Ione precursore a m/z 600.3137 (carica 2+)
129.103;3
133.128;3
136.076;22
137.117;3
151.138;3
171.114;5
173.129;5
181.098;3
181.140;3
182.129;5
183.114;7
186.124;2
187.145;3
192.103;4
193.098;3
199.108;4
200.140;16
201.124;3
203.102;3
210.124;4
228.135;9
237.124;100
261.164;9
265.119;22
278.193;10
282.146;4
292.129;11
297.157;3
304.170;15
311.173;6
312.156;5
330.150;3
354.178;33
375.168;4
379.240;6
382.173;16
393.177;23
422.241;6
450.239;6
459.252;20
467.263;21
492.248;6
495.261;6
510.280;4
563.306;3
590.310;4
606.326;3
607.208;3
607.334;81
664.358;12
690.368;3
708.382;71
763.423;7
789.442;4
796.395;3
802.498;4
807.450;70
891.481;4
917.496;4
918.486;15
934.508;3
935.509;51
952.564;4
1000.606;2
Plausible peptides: {"TYQVTPMTPR[+6.0201]": "confident"}
Modified residues: a heavy SILAC label on R10 | Chemical formula: C46[13C]6H84N14O16S | Calculated monoisotopic mass: 1198.6112 Da | Matched intensity: 76% | Backbone bonds with an ion: 8 of 9 | Protein match: Disks large-associated protein 5 (DLGAP5, Q15398) | Location: 322-331 | Precursor neutral mass: 1198.613 Da
Matched peaks:
129.103;3 = ?
133.128;3 = ?
136.076;22 = imm(Y)
137.117;3 = ?
151.138;3 = ?
171.114;5 = int TP-CO
173.129;5 = int VT-CO
181.098;3 = int TP-H2O
181.140;3 = y1
182.129;5 = ?
183.114;7 = int VT-H2O
186.124;2 = ?
187.145;3 = ?
192.103;4 = ?
193.098;3 = ?
199.108;4 = int TP
200.140;16 = int QV-CO
201.124;3 = int VT
203.102;3 = ?
210.124;4 = ?
228.135;9 = int QV
237.124;100 = a2
261.164;9 = y2-NH3
265.119;22 = b2
278.193;10 = y2
282.146;4 = ?
292.129;11 = int YQ
297.157;3 = ?
304.170;15 = y5++
311.173;6 = ?
312.156;5 = ?
330.150;3 = int TPM
354.178;33 = ?
375.168;4 = b3-H2O
379.240;6 = y3
382.173;16 = ?
393.177;23 = b3
422.241;6 = ?
450.239;6 = ?
459.252;20 = y8-H2O++
467.263;21 = ?
492.248;6 = b4
495.261;6 = ?
510.280;4 = y4
563.306;3 = ?
590.310;4 = y5-NH3
606.326;3 = ?
607.208;3 = ?
607.334;81 = y5
664.358;12 = ?
690.368;3 = y6-H2O
708.382;71 = y6
763.423;7 = ?
789.442;4 = y7-H2O
796.395;3 = ?
802.498;4 = ?
807.450;70 = y7
891.481;4 = ?
917.496;4 = y8-H2O
918.486;15 = y8-NH3
934.508;3 = ?
935.509;51 = y8
952.564;4 = ?
1000.606;2 = ?

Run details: Species: Homo sapiens. The sample: strain: HAP1; material: cells; dose: 5 µM; time: 4 hours; extract: diGly (ubiquitin remnant) peptide enrichment. Proteins were proteolysed with trypsin. Acquisition details: instrument Q Exactive Plus, fragmentation HCD.